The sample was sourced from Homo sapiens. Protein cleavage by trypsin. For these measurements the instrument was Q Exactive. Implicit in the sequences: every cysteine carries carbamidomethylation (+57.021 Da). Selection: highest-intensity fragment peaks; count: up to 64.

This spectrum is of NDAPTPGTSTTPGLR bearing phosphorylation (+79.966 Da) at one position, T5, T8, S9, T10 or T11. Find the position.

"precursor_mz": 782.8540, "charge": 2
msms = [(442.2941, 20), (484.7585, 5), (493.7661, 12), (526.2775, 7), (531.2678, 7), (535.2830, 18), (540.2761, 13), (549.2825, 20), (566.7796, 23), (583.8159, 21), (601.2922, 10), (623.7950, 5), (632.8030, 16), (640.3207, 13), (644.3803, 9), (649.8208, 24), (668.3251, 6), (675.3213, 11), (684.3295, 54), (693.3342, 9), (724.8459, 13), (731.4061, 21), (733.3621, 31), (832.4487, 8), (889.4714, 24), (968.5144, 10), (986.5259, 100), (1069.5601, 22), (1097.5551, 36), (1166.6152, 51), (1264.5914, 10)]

The modification lies on T5, hence NDAPT[Phospho]PGTSTTPGLR. For y10(2+) at 493.7661, y9 at 889.4714 and y10 at 986.5259, T5 gives a match and placement on T8 gives none. Looking at y7 at 731.4061, y9 at 889.4714 and y10 at 986.5259, the match is with T5, not with S9. T5 fits y7 at 731.4061, y9 at 889.4714 and y10 at 986.5259; the alternative, T10, fails to.

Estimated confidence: 99%
Matched peaks:
ion	m/z
y10-18(2+)	484.7585
y10(2+)	493.7661
y11-98(2+)	535.2830
y12-98(2+)	583.8159
y12-18(2+)	623.7950
y12(2+)	632.8030
y6	644.3803
y13(2+)	668.3251
y7	731.4061
y8	832.4487
y9	889.4714
y10-18	968.5144
y10	986.5259
y11-98	1069.5601
y12-98	1166.6152
y12	1264.5914